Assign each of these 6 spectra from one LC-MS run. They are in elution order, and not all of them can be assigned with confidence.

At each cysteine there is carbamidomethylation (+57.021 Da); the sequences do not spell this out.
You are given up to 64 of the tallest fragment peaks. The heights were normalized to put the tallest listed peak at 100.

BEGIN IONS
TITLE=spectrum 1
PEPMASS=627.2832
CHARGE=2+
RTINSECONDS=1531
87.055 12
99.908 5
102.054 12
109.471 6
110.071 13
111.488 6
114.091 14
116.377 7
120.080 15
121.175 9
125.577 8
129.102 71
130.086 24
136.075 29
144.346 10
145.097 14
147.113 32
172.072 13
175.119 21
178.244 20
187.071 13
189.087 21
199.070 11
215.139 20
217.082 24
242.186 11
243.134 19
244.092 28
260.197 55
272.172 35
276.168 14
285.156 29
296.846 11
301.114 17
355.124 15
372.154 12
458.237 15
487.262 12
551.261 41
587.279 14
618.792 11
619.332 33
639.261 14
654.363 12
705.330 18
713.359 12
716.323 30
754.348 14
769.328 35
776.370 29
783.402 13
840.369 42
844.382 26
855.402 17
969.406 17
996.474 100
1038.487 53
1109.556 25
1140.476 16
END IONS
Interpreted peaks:
| m/z | ion |
|---|---|
| 175.119 | y(1) |
| 276.168 | y(2) |
| 551.261 | y(5) |
| 769.328 | y(6) |
| 840.369 | y(7) |
| 969.406 | y(8) |
| 1140.476 | y(10) |
| 285.156 | b(3) |
| 487.262 | y(5)-CH4SO |
| 705.330 | y(6)-CH4SO |
| 776.370 | y(7)-CH4SO |
| 87.055 | imm N |
| 102.054 | imm E |
Top candidate: LGNEAW(+31.99)GAM(+15.99)TR
P(correct): 90%
Error: +1.0 ppm; Stretches of unproven order: G2-N3, G7-M9

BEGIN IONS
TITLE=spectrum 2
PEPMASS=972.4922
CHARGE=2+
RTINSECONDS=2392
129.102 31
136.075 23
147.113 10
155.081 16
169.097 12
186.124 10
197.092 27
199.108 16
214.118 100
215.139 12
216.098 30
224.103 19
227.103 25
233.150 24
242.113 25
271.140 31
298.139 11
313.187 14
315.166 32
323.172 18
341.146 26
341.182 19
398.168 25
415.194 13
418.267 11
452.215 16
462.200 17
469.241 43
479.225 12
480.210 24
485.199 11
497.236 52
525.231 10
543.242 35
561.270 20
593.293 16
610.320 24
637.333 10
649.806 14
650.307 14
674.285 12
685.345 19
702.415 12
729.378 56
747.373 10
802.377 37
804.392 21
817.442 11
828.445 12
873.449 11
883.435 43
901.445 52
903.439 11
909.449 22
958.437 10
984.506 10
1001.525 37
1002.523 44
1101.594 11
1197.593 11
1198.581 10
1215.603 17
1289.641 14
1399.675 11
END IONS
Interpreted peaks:
| m/z | ion |
|---|---|
| 233.150 | y(2) |
| 729.378 | y(7) |
| 828.445 | y(8) |
| 1289.641 | y(12) |
| 214.118 | b(2) |
| 315.166 | b(3) |
| 469.241 | b(5) |
| 1215.603 | b(12) |
| 215.139 | y(2)-H2O |
| 593.293 | y(11)-NH3(2+) |
| 197.092 | b(2)-NH3 |
| 298.139 | b(3)-NH3 |
| 452.215 | b(5)-NH3 |
| 637.333 | b(7)-H2O |
| 1197.593 | b(12)-H2O |
| 1198.581 | b(12)-NH3 |
| 186.124 | a(2) |
| 224.103 | PGS-H2O internal |
| 242.113 | PGS internal |
| 271.140 | NGV internal |
| 341.146 | PEN internal |
| 341.182 | PGSV internal |
| 398.168 | PENG internal |
| 462.200 | SDMK internal |
| 497.236 | PENGV internal |
| 543.242 | PGSVSD internal |
| 610.320 | PENGVL internal |
Top candidate: VNTPGSVSDMKVPENGVLT
P(correct): 90%
Error: +1.5 ppm; Peptide ends: one end was not made by the enzyme; Stretches of unproven order: V1-N2, P4-G5, S6-V7, S8-K11, P13-V17, L18-T19

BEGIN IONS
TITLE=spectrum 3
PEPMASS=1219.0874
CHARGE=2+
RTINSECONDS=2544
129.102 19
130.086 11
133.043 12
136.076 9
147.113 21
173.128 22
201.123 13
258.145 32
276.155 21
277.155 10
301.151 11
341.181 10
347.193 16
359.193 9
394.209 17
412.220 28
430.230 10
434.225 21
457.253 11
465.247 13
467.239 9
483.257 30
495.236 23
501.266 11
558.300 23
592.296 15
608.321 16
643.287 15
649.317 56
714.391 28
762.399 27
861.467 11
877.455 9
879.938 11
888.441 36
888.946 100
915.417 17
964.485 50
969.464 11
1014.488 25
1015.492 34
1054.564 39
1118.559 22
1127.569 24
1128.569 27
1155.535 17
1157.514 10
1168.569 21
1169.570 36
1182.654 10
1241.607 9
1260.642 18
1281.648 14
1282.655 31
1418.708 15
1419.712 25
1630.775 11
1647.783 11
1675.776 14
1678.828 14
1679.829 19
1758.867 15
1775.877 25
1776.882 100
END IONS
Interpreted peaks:
| m/z | ion |
|---|---|
| 147.113 | y(1) |
| 276.155 | y(2) |
| 347.193 | y(3) |
| 434.225 | y(4) |
| 592.296 | y(6) |
| 649.317 | y(7) |
| 762.399 | y(8) |
| 861.467 | y(9) |
| 1168.569 | y(11) |
| 1281.648 | y(12) |
| 1418.708 | y(13) |
| 1678.828 | y(15) |
| 1775.877 | y(16) |
| 888.441 | y(16)(2+) |
| 201.123 | b(2) |
| 258.145 | b(3) |
| 359.193 | b(4) |
| 430.230 | b(5) |
| 501.266 | b(6) |
| 1155.535 | b(11) |
| 129.102 | y(1)-H2O |
| 130.086 | y(1)-NH3 |
| 1758.867 | y(16)-NH3 |
| 879.938 | y(16)-NH3(2+) |
| 341.181 | b(4)-H2O |
| 412.220 | b(5)-H2O |
| 483.257 | b(6)-H2O |
| 643.287 | b(7)-H2O |
| 173.128 | a(2) |
| 301.151 | GTAA internal |
| 495.236 | PPYH internal |
| 608.321 | PPYHI internal |
| 133.043 | imm C(cam) |
| 136.076 | imm Y |
| 888.946 | y(16)(2+) isotope |
| 1169.570 | y(11) isotope |
| 1282.655 | y(12) isotope |
| 1419.712 | y(13) isotope |
| 1679.829 | y(15) isotope |
| 1776.882 | y(16) isotope |
Top candidate: SLGTAACPPYHICFVIGGTSAEK as its M+1 isotope
P(correct): 99%
Stretches of unproven order: S1-L2, P9-Y10, C13-F14, G18-T19

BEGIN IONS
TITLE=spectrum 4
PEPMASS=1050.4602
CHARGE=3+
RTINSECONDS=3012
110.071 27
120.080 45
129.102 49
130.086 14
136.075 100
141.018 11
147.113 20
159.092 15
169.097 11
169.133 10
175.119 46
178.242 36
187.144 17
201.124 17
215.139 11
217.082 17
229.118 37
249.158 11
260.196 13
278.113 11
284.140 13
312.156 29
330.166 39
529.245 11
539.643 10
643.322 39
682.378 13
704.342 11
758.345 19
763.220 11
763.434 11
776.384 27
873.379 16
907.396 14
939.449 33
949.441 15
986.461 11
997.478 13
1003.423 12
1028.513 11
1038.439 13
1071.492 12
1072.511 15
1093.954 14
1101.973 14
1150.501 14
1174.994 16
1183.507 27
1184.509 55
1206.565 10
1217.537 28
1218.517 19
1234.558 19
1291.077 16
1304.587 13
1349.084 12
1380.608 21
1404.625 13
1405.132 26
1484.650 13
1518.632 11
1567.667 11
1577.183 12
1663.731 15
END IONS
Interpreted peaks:
| m/z | ion |
|---|---|
| 175.119 | y(1) |
| 776.384 | y(6) |
| 939.449 | y(7) |
| 1217.537 | y(9) |
| 1380.608 | y(10) |
| 1663.731 | y(12) |
| 704.342 | b(6) |
| 1071.492 | b(9) |
| 1234.558 | b(10) |
| 1484.650 | b(12) |
| 1038.439 | b(16)-H2O(2+) |
| 1206.565 | a(10) |
| 110.071 | imm H |
| 120.080 | imm F |
| 136.075 | imm Y |
| 159.092 | imm W |
Top candidate: LGRFDDFYGYYSPWYYDYPHYGFR as its M+2 isotope
P(correct): 90%
Stretches of unproven order: L1-D6, F7-G9, Y11-S12, P13-W14, Y16-D17, P19-F23

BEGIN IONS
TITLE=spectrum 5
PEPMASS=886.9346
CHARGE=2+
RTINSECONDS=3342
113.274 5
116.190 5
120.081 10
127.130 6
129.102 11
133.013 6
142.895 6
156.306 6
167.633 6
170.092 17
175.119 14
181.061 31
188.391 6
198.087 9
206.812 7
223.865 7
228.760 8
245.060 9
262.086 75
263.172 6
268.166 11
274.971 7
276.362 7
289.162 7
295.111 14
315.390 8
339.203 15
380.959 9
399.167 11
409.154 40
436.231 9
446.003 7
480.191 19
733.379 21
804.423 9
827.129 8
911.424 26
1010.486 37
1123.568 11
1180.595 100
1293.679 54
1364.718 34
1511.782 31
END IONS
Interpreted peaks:
| m/z | ion |
|---|---|
| 175.119 | y(1) |
| 289.162 | y(2) |
| 436.231 | y(3) |
| 911.424 | y(6) |
| 1010.486 | y(7) |
| 1123.568 | y(8) |
| 1180.595 | y(9) |
| 1293.679 | y(10) |
| 1364.718 | y(11) |
| 1511.782 | y(12) |
| 262.086 | b(2) |
| 409.154 | b(3) |
| 480.191 | b(4) |
| 198.087 | b(2)-CH4SO |
| 245.060 | b(2)-NH3 |
| 295.111 | M(+15.99)F internal |
| 120.081 | imm F |
Top candidate: NM(+15.99)FALGLVCW(+15.99)LFNR
P(correct): 75%
Other possibilities: other (25%)

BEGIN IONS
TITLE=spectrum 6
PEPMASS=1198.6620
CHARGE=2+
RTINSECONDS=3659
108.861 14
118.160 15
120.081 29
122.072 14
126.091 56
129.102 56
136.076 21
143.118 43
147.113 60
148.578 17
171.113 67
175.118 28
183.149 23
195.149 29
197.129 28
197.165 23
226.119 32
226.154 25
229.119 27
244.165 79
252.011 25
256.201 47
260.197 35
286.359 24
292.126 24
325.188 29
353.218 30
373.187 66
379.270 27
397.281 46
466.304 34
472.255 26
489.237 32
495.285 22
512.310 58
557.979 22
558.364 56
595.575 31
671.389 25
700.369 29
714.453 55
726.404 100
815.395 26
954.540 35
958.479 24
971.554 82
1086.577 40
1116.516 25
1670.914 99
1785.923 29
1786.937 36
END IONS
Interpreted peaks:
| m/z | ion |
|---|---|
| 147.113 | y(1) |
| 260.197 | y(2) |
| 558.364 | y(5) |
| 714.453 | y(7) |
| 971.554 | y(9) |
| 1086.577 | y(10) |
| 1670.914 | y(15) |
| 1785.923 | y(16) |
| 171.113 | b(1) |
| 397.281 | b(3) |
| 512.310 | b(4) |
| 726.404 | b(6) |
| 129.102 | y(1)-H2O |
| 379.270 | b(3)-H2O |
| 495.285 | b(4)-NH3 |
| 143.118 | a(1) |
| 256.201 | a(2) |
| 229.119 | LD internal |
| 373.187 | PFQ internal |
| 472.255 | PFQV internal |
| 700.369 | PFQVLD internal |
| 120.081 | imm F |
| 1786.937 | y(16) isotope |
Top candidate: (+42.01)-KILDVDPFQVLDQEGVGQLIK
P(correct): 85%
Other possibilities: K(+42.01)ILDVDPFQVLDQEGVGQLIK (5%)
The fragments leave the site open.
Error: +4.0 ppm; Stretches of unproven order: P7-L11, Q13-E14, G15-V16, G17-L19

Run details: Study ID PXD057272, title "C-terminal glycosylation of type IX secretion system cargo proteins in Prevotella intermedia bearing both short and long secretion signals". The biological material was derived from Prevotella intermedia ATCC 25611 = DSM 20706. Recorded for this sample: strain: ATCC 25611; medium: brain-heart infusion and tryptic soy broth with hemin, vitamin K and cysteine; time: 24 h growth. enzyme=trypsin. Run on Orbitrap Fusion Lumos.